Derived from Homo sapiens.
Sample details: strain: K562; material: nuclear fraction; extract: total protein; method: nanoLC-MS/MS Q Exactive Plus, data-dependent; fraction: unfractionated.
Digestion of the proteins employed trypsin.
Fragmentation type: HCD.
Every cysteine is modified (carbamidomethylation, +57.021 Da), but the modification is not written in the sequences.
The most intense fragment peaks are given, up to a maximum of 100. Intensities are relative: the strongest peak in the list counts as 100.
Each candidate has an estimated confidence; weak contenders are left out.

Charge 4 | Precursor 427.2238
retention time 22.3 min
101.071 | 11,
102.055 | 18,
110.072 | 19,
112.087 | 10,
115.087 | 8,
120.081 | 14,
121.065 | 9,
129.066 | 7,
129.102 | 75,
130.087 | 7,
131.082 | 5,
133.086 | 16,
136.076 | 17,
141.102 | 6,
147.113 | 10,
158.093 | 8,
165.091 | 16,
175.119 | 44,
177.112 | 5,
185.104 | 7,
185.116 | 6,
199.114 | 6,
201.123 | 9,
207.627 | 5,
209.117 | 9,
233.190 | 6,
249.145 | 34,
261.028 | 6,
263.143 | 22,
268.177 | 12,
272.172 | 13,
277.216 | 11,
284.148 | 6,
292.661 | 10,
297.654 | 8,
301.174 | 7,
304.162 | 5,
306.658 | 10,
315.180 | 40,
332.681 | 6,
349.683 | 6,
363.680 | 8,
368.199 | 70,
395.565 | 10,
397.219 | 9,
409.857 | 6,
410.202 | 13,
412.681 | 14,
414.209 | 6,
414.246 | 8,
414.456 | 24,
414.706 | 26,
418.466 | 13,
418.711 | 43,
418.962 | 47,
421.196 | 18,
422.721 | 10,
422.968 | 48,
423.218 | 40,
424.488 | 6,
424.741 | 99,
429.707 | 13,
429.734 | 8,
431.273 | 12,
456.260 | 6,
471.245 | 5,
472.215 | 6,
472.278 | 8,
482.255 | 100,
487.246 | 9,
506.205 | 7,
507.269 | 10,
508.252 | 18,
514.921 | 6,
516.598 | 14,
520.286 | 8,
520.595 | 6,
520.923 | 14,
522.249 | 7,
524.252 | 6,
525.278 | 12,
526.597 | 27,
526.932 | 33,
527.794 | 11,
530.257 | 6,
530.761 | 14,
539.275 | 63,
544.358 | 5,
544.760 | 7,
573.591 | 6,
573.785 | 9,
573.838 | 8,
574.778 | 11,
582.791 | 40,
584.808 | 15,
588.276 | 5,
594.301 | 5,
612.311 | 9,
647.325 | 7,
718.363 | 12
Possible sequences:
1) KREQSNDIARGFER (0.99)
Modified residues: none
Explained intensity: 52%
Cleavages seen: 11 of 13
Species: Homo sapiens
Interpreted peaks: y1 175.119; y2 304.162; y4 508.252; y5^2 332.681; y6^2 368.199; y7^2 424.741; y8^2 482.255; y9^2 539.275; y10^2 582.791; y13^3 526.597; b3 414.246; b3^2 207.627; b7^2 429.707; y1-NH3 158.093; y5-NH3 647.325; y6-NH3 718.363; y9-NH3^2 530.761; y10-H2O^2 573.785; b2-NH3 268.177; b3-NH3 397.219; b3-NH3^2 199.114; b4-NH3 525.278; b4-NH3^2 263.143; b5-NH3 612.311; b5-NH3^2 306.658; b6-NH3^2 363.680; b7-NH3^2 421.196; precursor-H2O^4 422.721; precursor-NH3^4 422.968; internal REQ 414.209; internal DIAR 456.260; imm(Q) 101.071; imm(E) 102.055; imm(R-NH3) 112.087; imm(F) 120.081; precursor-NH3^4 iso1 423.218; y13^3 iso1 526.932